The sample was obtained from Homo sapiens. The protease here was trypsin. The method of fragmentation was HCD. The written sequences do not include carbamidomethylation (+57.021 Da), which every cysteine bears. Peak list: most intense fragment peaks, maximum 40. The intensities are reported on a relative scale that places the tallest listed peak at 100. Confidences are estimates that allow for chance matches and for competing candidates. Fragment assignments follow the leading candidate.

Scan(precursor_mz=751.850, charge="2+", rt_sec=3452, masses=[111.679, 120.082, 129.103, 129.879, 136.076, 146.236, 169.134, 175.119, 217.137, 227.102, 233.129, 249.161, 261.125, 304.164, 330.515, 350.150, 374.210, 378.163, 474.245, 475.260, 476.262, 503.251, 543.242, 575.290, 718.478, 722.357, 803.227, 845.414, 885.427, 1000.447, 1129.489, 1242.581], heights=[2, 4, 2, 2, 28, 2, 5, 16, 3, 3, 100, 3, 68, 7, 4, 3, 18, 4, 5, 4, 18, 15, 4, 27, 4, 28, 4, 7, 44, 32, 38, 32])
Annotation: {"y1 +R": 175.12, "y4 +NAN": 474.25, "y5 +T": 575.29, "y6 +F": 722.36, "y7 +Y": 885.43, "y8 +D": 1000.45, "y9 +Q(+0.98)": 1129.49, "y10 +L": 1242.58, "b2 +PY": 261.13, "b3 +L": 374.21, "b4 +Q(+0.98)": 503.25, "a2": 233.13, "a4": 475.26, "immonium F": 120.08, "immonium Y": 136.08}
Candidate: PYLQ(+0.98)DYFTNANR 99%
Mods: deamidation on Q4; Elemental formula: C68H95N17O22; Monoisotopic mass: 1501.6838 Da; Matched intensity: 86%; Bonds covered: 8 of 11; Protein: DBH-like monooxygenase protein 1 (MOXD1, Q6UVY6); Species: Homo sapiens; Neutral mass: 1501.685 Da